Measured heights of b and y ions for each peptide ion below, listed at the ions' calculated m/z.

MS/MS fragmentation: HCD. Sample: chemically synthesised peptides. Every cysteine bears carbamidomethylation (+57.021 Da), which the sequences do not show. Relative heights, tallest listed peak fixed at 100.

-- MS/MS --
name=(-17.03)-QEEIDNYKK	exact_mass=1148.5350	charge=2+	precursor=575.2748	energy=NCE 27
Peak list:
[147.11] 27 "y(1)"
[241.08] 31 "b(2)"
[275.21] 13 "y(2)"
[370.12] 47 "b(3)"
[390.72] 21 "y(6)^2"
[438.27] 12 "y(3)"
[483.21] 18 "b(4)"
[519.76] 1 "y(8)^2"
[552.31] 45 "y(4)"
[598.24] 12 "b(5)"
[667.34] 100 "y(5)"
[712.28] 5 "b(6)"
[780.43] 30 "y(6)"
[875.34] 12 "b(7)"
[909.47] 11 "y(7)"

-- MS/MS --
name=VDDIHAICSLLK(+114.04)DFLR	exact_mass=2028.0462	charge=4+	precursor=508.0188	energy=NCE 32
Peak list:
[175.12] 15 "y(1)"
[215.10] 12 "b(2)"
[288.20] 10 "y(2)"
[290.64] 2 "b(5)^2"
[326.16] 3 "b(6)^2"
[330.13] 3 "b(3)"
[369.22] 2 "y(8)^3"
[382.70] 2 "b(7)^2"
[396.72] 19 "y(5)^2"
[435.27] 33 "y(3)"
[453.26] 21 "y(6)^2"
[462.72] 2 "b(8)^2"
[506.23] 2 "b(9)^2"
[509.81] 4 "y(7)^2"
[529.62] 9 "y(12)^3"
[550.30] 100 "y(4)"
[553.32] 2 "y(8)^2"
[562.77] 2 "b(10)^2"
[567.32] 7 "y(13)^3"
[580.27] 5 "b(5)"
[605.66] 2 "y(14)^3"
[619.32] 5 "b(11)^2"
[633.34] 8 "y(9)^2"
[644.00] 17 "y(15)^3"
[651.31] 6 "b(6)"
[725.40] 4 "y(11)^2"
[764.39] 8 "b(7)"
[792.44] 95 "y(5)"
[793.93] 12 "y(12)^2"
[905.52] 53 "y(6)"
[924.42] 3 "b(8)"
[1011.46] 8 "b(9)"
[1018.60] 5 "y(7)"
[1105.64] 8 "y(8)"
[1124.54] 6 "b(10)"
[1265.67] 2 "y(9)"

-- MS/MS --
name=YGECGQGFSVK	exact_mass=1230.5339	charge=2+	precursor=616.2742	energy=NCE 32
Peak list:
[147.11] 29 "y(1)"
[221.09] 84 "b(2)"
[246.18] 15 "y(2)"
[333.21] 40 "y(3)"
[350.13] 34 "b(3)"
[441.71] 20 "y(8)^2"
[480.28] 13 "y(4)"
[506.23] 3 "y(9)^2"
[510.17] 7 "b(4)"
[537.30] 57 "y(5)"
[567.19] 3 "b(5)"
[665.36] 15 "y(6)"
[695.25] 4 "b(6)"
[722.38] 97 "y(7)"
[882.41] 96 "y(8)"
[1011.46] 28 "y(9)"
[1068.48] 100 "y(10)"

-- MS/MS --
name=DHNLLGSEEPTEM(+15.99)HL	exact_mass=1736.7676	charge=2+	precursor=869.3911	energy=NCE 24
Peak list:
[253.09] 80 "b(2)"
[269.16] 23 "y(2)"
[367.14] 57 "b(3)"
[416.20] 16 "y(3)"
[480.22] 100 "b(4)"
[545.24] 5 "y(4)"
[593.30] 80 "b(5)"
[650.33] 19 "b(6)"
[737.36] 8 "b(7)"
[743.34] 60 "y(6)"
[803.84] 21 "b(14)^2"
[866.40] 15 "b(8)"
[872.38] 16 "y(7)"
[995.44] 32 "b(9)"
[1001.42] 9 "y(8)"
[1088.46] 17 "y(9)"
[1145.48] 78 "y(10)"
[1258.56] 26 "y(11)"
[1322.59] 6 "b(12)"
[1371.65] 10 "y(12)"
[1469.62] 5 "b(13)"
[1485.69] 9 "y(13)"

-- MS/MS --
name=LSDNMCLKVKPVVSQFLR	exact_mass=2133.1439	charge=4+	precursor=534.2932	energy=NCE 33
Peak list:
[175.12] 16 "y(1)"
[201.12] 24 "b(2)"
[288.20] 7 "y(2)"
[375.22] 3 "y(6)^2"
[435.27] 25 "y(3)"
[473.28] 54 "y(8)^2"
[525.31] 3 "y(13)^3"
[537.33] 16 "y(9)^2"
[563.33] 22 "y(4)"
[568.99] 8 "y(14)^3"
[586.86] 2 "y(10)^2"
[607.01] 18 "y(15)^3"
[616.32] 2 "b(16)^3"
[645.35] 27 "y(16)^3"
[650.36] 98 "y(5)"
[650.91] 15 "y(11)^2"
[674.36] 67 "y(17)^3"
[707.45] 16 "y(12)^2"
[721.26] 7 "b(6)"
[749.43] 85 "y(6)"
[787.47] 34 "y(13)^2"
[848.50] 21 "y(7)"
[852.99] 16 "y(14)^2"
[910.01] 10 "y(15)^2"
[945.55] 100 "y(8)"
[967.52] 2 "y(16)^2"
[1073.65] 10 "y(9)"
[1172.71] 5 "y(10)"

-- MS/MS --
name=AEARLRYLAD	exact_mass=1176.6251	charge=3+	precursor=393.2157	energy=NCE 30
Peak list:
[134.04] 82 "y(1)"
[201.09] 14 "b(2)"
[205.08] 15 "y(2)"
[349.21] 58 "b(6)^2"
[430.74] 64 "b(7)^2"
[453.76] 2 "y(7)^2"
[487.28] 97 "b(8)^2"
[489.28] 100 "y(8)^2"
[522.80] 40 "b(9)^2"
[553.80] 81 "y(9)^2"
[750.41] 3 "y(6)"
[973.56] 4 "b(8)"

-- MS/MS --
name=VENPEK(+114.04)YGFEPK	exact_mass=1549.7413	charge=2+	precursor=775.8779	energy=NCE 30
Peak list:
[147.11] 4 "y(1)"
[229.12] 41 "b(2)"
[244.17] 57 "y(2)"
[343.16] 18 "b(3)"
[373.21] 4 "y(3)"
[406.20] 1 "b(6)^2"
[520.28] 4 "y(4)"
[556.27] 2 "y(8)^2"
[569.26] 3 "b(5)"
[577.30] 22 "y(5)"
[604.80] 100 "y(9)^2"
[661.82] 29 "y(10)^2"
[726.34] 2 "y(11)^2"
[740.36] 38 "y(6)"
[811.39] 3 "b(6)"
[974.46] 2 "b(7)"
[982.50] 18 "y(7)"
[1111.54] 10 "y(8)"
[1208.59] 59 "y(9)"
[1307.59] 3 "b(10)"
[1322.64] 14 "y(10)"

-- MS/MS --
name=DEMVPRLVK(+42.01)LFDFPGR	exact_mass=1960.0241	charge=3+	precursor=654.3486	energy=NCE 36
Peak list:
[175.12] 10 "y(1)"
[245.08] 90 "b(2)"
[329.19] 17 "y(3)"
[376.12] 22 "b(3)"
[475.19] 2 "b(4)"
[476.26] 100 "y(4)"
[591.29] 19 "y(5)"
[695.40] 2 "y(11)^2"
[728.34] 2 "b(6)"
[738.36] 24 "y(6)"
[743.93] 83 "y(12)^2"
[793.46] 24 "y(13)^2"
[841.42] 2 "b(7)"
[851.44] 14 "y(7)"
[858.98] 30 "y(14)^2"
[940.49] 4 "b(8)"
[1021.55] 6 "y(8)"
[1120.61] 3 "y(9)"
[1223.68] 2 "b(10)"
[1233.70] 5 "y(10)"

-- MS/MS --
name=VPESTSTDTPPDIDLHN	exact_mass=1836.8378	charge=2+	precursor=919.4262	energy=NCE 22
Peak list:
[270.12] 17 "y(2)"
[383.20] 17 "y(3)"
[817.36] 33 "b(8)"
[853.40] 50 "b(16)^2"
[869.89] 50 "y(16)^2"
[918.41] 50 "b(9)"
[920.45] 100 "y(8)"
[1021.49] 33 "y(9)"

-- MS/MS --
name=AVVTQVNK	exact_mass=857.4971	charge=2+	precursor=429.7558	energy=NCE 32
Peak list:
[147.11] 6 "y(1)"
[171.11] 67 "b(2)"
[261.16] 46 "y(2)"
[270.18] 5 "b(3)"
[360.22] 38 "y(3)"
[488.28] 18 "y(4)"
[589.33] 83 "y(5)"
[688.40] 100 "y(6)"
[787.47] 4 "y(7)"

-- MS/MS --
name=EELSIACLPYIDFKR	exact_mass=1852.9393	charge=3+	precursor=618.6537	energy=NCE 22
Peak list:
[259.09] 13 "b(2)"
[372.18] 3 "b(3)"
[459.21] 2 "b(4)"
[469.76] 11 "y(7)^2"
[526.30] 9 "y(8)^2"
[565.31] 2 "y(4)"
[606.32] 22 "y(9)^2"
[641.83] 100 "y(10)^2"
[678.39] 2 "y(5)"
[698.38] 36 "y(11)^2"
[741.89] 50 "y(12)^2"
[798.43] 28 "y(13)^2"
[938.51] 14 "y(7)"
[1051.59] 1 "y(8)"

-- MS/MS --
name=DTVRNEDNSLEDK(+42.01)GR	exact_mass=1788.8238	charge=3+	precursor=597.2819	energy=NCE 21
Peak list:
[217.08] 3 "b(2)"
[232.14] 6 "y(2)"
[323.66] 8 "y(5)^2"
[380.20] 17 "y(6)^2"
[402.25] 6 "y(3)"
[423.72] 4 "y(7)^2"
[516.22] 35 "b(9)^2"
[517.27] 34 "y(4)"
[572.77] 4 "b(10)^2"
[646.32] 100 "y(5)"
[737.85] 5 "y(12)^2"
[759.40] 24 "y(6)"
[787.38] 5 "y(13)^2"
[830.36] 14 "b(7)"
[846.43] 4 "y(7)"
[944.41] 7 "b(8)"
[1031.44] 30 "b(9)"